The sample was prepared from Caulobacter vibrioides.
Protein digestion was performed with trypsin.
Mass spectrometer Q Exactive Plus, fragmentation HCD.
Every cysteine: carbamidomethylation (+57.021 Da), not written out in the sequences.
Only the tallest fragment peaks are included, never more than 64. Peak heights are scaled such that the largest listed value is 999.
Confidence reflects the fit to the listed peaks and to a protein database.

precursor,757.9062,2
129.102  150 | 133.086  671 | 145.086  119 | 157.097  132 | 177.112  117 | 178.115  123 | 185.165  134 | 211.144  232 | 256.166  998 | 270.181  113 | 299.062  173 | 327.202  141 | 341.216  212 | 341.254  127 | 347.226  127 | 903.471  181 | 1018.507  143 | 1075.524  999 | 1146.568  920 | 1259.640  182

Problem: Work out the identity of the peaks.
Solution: y(3) (347.226), y(8) (903.471), y(9) (1018.507), y(10) (1075.524), y(11) (1146.568), y(12) (1259.640), b(2) (157.097), b(3) (256.166), a(2) (129.102), int(GVI) (270.181), int(GVIA) (341.216)

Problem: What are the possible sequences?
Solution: VGVIAGDLQDAESLK 99%

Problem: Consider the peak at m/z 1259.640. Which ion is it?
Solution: Peak at m/z 1259.640, assigned y(12): the last 12 residues (IAGDLQDAESLK), charge 1+.